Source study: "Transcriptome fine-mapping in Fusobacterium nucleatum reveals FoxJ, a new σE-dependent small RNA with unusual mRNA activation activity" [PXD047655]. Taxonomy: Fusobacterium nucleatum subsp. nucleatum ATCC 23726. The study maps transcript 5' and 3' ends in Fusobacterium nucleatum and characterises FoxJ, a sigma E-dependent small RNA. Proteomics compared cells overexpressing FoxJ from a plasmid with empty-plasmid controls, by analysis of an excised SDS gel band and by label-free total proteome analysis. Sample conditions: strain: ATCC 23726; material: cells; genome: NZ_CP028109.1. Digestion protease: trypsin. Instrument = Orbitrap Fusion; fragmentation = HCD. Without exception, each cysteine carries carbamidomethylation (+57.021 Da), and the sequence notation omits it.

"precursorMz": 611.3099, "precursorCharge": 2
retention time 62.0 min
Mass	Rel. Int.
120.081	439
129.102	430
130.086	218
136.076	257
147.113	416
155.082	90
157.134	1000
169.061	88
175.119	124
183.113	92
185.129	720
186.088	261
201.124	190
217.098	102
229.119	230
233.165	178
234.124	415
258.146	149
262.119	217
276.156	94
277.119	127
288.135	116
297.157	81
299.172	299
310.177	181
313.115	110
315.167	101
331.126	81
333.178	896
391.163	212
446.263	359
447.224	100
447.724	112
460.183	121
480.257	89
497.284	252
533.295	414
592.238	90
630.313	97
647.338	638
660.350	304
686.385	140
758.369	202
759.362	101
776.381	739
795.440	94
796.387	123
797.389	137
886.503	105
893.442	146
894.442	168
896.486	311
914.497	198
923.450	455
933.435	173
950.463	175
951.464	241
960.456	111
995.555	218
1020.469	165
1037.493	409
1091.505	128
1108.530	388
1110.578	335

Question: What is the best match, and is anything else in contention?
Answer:
1. IANFENSIGEK (confidence 99%)

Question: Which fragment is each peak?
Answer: imm(F) (120.081), y1-H2O (129.102), y1-NH3 (130.086), y1 (147.113), a2 (157.134), internal SI-H2O (183.113), b2 (185.129), internal AN (186.088), internal SI (201.124), internal NF-CO (234.124), y2-H2O (258.146), internal NF (262.119), y2 (276.156), internal FE (277.119), b3 (299.172), internal ENS-H2O (313.115), y3-H2O (315.167), internal ENS (331.126), y3 (333.178), internal NFE (391.163), y4 (446.263), y5 (533.295), y6-NH3 (630.313), y6 (647.338), y7-H2O (758.369), y7-NH3 (759.362), y7 (776.381), y8 (923.450), y9-NH3 (1020.469), y9 (1037.493), y10-NH3 (1091.505), y10 (1108.530)